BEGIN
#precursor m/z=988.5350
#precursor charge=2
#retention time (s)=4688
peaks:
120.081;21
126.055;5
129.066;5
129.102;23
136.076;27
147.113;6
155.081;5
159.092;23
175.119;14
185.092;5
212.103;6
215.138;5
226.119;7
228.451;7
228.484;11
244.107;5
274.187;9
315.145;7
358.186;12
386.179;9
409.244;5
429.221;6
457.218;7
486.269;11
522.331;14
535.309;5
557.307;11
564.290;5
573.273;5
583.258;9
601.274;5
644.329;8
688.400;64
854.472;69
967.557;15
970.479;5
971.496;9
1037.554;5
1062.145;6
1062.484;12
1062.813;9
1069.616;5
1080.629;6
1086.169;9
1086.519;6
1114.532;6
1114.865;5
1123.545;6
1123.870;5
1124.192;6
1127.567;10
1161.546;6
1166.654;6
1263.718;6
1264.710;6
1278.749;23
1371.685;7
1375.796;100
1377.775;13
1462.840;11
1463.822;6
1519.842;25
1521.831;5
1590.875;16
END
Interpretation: AAGWAGSPPTLLPLSPTSPR (prob. 99%)
Precursor mass error: +1.4 ppm; Backbone bonds with an ion: 11 of 19; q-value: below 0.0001; From protein: Very-long-chain (3R)-3-hydroxyacyl-CoA dehydratase 1 (HACD1, B0YJ81); Protein's organism: Homo sapiens; Measured neutral mass: 1975.055 Da; Residues whose order the peaks leave open: A1-W4, P9-T10, P13-L14, P16-P19
Labelled peaks:
129.066 → internal AG
159.092 → immonium W
175.119 → y1
185.092 → internal SP
215.138 → internal TL
244.107 → internal GW
315.145 → internal AGW
358.186 → a4
386.179 → b4
409.244 → internal PPTL
429.221 → a5
457.218 → b5
522.331 → internal PPTLL
557.307 → y5
573.273 → a7
583.258 → b7-H2O
601.274 → b7
644.329 → y6
688.400 → y13++
854.472 → y8
967.557 → y9
1080.629 → y10
1278.749 → y12
1375.796 → y13
1462.840 → y14
1519.842 → y15
1590.875 → y16

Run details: Source organism: Homo sapiens. Sample details: strain: HEK-293T; material: nuclear extract; extract: mNeonGreen-Trap immunoprecipitation. The sample was digested using trypsin. Which instrument and fragmentation? Orbitrap Exploris 480 and HCD.